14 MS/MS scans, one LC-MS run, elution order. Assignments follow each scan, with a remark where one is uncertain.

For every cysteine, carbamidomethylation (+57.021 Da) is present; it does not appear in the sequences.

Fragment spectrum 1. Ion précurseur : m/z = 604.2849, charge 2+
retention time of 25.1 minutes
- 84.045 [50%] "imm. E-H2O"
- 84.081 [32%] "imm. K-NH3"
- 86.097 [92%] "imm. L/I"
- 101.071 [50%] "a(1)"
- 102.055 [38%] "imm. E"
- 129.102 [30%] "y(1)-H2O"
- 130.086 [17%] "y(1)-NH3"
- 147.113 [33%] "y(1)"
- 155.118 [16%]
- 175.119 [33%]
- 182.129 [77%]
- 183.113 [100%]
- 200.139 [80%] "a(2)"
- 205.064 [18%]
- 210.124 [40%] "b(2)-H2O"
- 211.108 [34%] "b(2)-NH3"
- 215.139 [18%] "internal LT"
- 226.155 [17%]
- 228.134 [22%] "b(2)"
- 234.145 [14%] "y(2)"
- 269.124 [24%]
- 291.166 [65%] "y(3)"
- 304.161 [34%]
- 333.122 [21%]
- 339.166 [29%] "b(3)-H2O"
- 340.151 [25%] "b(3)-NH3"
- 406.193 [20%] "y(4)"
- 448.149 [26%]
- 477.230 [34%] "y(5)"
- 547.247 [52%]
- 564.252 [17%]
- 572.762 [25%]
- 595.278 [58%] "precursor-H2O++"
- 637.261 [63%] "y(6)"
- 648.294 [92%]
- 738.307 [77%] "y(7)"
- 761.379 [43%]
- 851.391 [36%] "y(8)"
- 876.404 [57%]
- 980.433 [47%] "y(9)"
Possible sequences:
1. QVELTCADGSK (near certain)
Probable second peptide in the scan: M(+15.99)GQDLTNEER, 2+, precursor 604.76. Ions: y(1) 175.119, b(2) 205.064, y(2) 304.161, b(3) 333.122, b(4) 448.149, y(4) 547.247, y(5) 648.294, y(6) 761.379, y(7) 876.404

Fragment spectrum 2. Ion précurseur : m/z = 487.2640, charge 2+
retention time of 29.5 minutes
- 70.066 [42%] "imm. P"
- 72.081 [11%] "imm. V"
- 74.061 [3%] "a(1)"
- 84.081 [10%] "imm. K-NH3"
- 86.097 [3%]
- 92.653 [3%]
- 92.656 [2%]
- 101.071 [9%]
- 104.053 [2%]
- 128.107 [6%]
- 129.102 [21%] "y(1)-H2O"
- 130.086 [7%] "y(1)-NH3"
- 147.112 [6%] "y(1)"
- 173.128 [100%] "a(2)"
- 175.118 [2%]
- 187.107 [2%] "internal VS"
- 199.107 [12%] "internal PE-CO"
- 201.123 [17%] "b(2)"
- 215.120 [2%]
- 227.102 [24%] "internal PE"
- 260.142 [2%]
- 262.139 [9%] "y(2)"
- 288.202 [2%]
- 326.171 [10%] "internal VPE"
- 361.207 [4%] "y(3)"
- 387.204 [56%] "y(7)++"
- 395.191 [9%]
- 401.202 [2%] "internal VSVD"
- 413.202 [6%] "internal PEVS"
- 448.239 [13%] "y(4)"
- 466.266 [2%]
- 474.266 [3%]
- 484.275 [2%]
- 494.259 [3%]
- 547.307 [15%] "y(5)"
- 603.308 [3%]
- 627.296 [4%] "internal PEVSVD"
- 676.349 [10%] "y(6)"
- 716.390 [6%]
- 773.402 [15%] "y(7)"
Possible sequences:
1. TVPEVSVDK (near certain)

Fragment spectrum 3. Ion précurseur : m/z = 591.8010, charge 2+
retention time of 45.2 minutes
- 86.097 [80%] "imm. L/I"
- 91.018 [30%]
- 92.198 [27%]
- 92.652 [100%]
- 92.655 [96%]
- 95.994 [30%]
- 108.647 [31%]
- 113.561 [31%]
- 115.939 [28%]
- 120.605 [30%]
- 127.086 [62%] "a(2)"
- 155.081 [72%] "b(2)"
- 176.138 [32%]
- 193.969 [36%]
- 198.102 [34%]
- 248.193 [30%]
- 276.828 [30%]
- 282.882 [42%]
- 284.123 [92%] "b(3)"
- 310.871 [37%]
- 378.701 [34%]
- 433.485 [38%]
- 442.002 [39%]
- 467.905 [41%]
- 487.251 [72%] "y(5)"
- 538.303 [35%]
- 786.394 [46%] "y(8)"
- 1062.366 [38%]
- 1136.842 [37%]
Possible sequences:
1. GPEIGIEGPDAK (very likely)

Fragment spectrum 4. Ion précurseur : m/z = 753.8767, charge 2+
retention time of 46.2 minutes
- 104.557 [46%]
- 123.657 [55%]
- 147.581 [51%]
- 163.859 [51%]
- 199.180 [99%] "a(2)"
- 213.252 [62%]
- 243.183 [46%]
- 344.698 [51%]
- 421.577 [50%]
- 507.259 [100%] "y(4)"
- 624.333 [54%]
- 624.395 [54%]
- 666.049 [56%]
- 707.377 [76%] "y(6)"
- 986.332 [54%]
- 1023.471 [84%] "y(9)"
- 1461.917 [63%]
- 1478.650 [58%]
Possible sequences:
1. LIQESNDSITQMK (very likely)

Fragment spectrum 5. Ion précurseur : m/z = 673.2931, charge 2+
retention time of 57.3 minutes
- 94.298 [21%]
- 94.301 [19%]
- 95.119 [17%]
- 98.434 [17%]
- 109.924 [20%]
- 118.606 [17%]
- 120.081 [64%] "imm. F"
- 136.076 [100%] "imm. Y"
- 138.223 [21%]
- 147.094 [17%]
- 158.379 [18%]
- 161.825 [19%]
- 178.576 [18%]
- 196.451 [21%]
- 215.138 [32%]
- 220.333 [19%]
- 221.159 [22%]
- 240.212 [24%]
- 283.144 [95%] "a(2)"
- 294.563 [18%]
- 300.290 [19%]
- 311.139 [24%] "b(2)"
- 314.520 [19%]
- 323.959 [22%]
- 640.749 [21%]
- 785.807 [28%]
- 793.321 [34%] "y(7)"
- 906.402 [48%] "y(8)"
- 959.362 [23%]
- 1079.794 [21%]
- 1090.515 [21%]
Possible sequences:
1. YFEIEEEDGSK (very likely)

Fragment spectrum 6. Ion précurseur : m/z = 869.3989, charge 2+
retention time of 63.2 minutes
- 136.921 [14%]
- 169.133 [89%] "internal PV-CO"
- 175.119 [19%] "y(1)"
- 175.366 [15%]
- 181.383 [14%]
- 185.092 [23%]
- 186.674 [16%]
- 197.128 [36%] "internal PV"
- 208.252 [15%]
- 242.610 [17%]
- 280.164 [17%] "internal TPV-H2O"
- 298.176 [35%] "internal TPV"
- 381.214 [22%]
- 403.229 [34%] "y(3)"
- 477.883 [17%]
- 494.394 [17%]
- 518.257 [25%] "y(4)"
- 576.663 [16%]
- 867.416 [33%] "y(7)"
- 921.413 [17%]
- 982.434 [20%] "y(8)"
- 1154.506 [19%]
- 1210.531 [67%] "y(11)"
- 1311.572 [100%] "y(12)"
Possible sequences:
1. ETPVTGGNDSYVDLDR (very likely)

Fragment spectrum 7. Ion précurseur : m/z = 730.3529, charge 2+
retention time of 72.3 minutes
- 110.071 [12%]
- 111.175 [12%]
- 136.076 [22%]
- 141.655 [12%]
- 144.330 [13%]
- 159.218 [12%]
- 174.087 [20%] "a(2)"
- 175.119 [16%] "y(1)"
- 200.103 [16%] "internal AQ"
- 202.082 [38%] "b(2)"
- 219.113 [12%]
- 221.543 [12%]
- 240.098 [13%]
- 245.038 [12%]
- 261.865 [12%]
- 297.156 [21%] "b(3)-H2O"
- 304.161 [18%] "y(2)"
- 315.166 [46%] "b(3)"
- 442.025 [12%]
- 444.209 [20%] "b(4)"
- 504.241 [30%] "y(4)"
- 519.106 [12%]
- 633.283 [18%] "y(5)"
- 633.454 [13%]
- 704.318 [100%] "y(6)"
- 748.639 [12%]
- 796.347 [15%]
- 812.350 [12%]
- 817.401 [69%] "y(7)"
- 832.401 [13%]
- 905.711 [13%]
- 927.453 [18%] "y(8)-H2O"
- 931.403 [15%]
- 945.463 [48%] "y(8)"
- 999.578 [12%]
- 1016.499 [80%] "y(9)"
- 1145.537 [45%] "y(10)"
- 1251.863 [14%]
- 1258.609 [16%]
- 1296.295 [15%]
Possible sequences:
1. NSLEAQIAEAEER (near certain)

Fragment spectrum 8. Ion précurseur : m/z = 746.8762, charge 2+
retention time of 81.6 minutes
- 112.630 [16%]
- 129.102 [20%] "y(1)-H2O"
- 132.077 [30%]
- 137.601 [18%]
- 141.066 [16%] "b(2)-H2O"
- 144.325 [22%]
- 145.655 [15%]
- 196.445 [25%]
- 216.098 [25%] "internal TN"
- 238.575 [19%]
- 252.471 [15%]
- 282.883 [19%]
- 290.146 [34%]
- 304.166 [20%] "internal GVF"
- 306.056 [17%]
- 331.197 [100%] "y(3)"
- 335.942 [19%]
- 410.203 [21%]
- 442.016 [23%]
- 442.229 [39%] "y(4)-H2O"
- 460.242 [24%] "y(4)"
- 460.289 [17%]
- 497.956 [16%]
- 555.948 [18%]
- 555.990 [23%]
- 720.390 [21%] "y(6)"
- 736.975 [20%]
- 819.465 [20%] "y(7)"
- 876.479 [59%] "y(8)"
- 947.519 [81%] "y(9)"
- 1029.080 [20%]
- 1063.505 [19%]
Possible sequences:
1. GTNCIAGVFIEPSK (very likely)

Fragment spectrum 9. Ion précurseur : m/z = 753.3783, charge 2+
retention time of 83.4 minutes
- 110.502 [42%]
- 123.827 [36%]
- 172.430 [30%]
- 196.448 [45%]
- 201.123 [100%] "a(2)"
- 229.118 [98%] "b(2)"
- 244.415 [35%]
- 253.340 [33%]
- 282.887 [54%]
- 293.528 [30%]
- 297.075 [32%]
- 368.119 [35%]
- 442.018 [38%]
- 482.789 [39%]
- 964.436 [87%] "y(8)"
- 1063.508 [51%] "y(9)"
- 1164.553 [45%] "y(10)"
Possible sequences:
1. VELTVSCDNLLDK (very likely)

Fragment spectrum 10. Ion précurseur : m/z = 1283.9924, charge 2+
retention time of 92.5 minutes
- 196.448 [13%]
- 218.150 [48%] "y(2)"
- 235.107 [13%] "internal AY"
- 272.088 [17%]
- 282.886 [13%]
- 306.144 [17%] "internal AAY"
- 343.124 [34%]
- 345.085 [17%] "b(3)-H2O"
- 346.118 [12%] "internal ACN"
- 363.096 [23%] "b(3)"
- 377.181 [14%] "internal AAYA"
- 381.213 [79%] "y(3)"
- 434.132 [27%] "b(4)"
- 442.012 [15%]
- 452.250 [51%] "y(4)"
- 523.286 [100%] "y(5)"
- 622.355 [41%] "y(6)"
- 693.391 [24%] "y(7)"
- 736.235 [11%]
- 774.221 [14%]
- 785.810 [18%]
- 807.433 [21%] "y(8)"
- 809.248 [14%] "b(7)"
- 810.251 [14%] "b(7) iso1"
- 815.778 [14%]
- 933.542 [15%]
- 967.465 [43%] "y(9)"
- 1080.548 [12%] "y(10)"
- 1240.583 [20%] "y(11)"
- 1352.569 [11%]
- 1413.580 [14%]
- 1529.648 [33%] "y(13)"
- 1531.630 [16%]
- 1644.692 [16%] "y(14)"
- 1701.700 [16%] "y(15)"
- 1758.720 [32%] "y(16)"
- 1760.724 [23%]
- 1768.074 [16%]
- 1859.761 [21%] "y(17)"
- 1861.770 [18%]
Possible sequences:
1. DSCACNTGGDCECLCNAVAAYAK (near certain)

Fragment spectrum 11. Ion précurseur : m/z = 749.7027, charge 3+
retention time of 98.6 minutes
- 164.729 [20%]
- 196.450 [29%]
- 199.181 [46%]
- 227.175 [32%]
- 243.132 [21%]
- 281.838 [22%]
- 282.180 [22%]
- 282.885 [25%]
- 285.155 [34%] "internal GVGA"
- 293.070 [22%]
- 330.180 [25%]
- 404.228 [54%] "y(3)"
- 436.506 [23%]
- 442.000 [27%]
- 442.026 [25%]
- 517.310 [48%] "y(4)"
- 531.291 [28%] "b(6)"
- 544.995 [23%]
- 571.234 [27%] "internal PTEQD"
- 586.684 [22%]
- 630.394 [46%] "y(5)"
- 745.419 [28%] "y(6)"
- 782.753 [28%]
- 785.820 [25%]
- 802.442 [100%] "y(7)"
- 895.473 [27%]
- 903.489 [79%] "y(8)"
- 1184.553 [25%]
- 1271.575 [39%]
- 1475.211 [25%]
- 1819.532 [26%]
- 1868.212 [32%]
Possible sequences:
1. VGVGAFPTEQDNETGDLLQTR (very likely)

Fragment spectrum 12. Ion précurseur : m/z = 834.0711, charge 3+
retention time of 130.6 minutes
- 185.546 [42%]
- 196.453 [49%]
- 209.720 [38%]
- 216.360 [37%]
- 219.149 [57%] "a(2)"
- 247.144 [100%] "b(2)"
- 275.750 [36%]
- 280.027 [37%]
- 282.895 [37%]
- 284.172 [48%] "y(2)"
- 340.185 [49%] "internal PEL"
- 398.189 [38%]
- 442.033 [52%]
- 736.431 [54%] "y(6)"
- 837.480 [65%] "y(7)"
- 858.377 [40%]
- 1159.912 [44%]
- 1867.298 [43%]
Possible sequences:
1. VFIWTCDDPAGNTWTPELLHK (toss-up)

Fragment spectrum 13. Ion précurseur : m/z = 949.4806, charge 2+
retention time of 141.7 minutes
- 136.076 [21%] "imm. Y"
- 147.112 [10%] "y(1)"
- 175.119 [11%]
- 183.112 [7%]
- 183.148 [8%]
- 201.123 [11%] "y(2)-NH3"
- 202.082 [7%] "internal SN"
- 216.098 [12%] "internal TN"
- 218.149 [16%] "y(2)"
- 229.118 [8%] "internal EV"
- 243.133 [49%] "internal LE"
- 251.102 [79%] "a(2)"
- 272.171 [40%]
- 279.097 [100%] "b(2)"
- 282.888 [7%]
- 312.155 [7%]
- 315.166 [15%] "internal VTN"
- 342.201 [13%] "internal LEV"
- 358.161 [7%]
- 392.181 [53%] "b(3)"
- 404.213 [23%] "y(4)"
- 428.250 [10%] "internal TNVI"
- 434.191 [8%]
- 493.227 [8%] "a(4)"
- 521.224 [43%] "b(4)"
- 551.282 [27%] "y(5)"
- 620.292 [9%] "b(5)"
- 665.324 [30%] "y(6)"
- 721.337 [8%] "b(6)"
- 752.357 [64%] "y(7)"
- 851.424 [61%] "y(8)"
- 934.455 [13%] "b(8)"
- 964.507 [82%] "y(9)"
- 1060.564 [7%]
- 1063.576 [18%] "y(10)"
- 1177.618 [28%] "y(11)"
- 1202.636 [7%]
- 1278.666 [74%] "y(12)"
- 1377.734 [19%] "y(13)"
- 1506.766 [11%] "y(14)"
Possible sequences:
1. DYLEVTNVIVSNFGEAK (near certain)

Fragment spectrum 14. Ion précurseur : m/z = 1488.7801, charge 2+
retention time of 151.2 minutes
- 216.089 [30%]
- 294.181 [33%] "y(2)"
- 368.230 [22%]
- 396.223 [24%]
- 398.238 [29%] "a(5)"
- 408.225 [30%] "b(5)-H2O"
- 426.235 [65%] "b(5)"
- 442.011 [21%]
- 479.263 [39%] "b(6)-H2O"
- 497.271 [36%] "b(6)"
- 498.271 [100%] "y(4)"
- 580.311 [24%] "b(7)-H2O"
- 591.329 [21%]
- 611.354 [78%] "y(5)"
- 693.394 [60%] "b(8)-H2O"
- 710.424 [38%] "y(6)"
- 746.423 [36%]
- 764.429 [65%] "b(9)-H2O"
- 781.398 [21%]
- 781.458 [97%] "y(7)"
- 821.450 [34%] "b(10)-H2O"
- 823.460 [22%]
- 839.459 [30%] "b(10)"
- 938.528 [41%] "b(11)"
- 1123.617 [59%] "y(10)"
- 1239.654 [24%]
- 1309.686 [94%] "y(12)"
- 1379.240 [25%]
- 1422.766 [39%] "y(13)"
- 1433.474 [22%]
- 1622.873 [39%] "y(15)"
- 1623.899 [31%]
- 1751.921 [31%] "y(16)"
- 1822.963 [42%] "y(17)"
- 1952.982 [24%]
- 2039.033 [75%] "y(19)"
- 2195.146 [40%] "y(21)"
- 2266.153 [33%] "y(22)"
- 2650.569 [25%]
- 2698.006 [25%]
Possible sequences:
1. TGPAVATLAGVSEAESLIADNEVAVIGFFK (near certain)

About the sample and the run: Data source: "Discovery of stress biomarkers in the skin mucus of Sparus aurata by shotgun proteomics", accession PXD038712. The sample under study is from Sparus aurata. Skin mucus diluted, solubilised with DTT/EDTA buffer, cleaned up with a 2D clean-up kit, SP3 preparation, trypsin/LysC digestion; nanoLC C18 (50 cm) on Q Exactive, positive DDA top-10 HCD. Experimental condition: material: skin mucus; treatment: hypoxia. Enzymatic digestion was performed using trypsin. Instrument used: Q Exactive.